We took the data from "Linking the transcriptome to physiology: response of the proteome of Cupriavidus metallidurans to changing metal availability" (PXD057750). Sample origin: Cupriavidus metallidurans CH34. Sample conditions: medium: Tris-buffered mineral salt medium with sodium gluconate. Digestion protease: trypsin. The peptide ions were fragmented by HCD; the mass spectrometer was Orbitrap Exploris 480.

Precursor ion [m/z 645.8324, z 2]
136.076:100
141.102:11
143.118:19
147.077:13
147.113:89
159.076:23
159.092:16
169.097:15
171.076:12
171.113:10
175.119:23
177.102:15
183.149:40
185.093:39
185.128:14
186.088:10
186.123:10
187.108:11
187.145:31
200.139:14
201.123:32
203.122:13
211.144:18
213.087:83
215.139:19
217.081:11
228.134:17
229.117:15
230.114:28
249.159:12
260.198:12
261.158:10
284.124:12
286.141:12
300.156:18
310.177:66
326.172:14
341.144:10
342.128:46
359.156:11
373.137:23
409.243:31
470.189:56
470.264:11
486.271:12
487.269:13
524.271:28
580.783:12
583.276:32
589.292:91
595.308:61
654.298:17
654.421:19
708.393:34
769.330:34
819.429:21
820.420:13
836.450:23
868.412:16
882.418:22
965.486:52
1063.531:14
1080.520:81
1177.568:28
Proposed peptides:
  LPDEQIADVYK, probability 99%
Elemental formula: C58H91N13O20; Calculated monoisotopic mass: 1289.6503 Da; Mass error: -0.1 ppm; Share of listed intensity explained: 66%; Bond coverage: 10 of 10; Source protein: Ketol-acid reductoisomerase (NADP(+)) (ilvC, Q1LPX7); Protein positions: 80-90; Taxon: Cupriavidus metallidurans; Observed mass: 1289.650 Da; Specificity: one end was not made by the enzyme; Residues the ladder does not order: none
Ions assigned:
136.076 → imm. Y
147.113 → y1
183.149 → a2
185.093 → internal PD-CO
185.128 → internal IA
211.144 → b2
213.087 → internal PD
286.141 → internal ADV
300.156 → internal IAD
310.177 → y2
326.172 → b3
342.128 → internal PDE
373.137 → internal DEQ
409.243 → y3
470.189 → internal PDEQ
524.271 → y4
580.783 → y10-NH3^2
583.276 → b5
589.292 → y10^2
595.308 → y5
708.393 → y6
819.429 → y7-NH3
836.450 → y7
882.418 → b8
965.486 → y8
1080.520 → y9
1177.568 → y10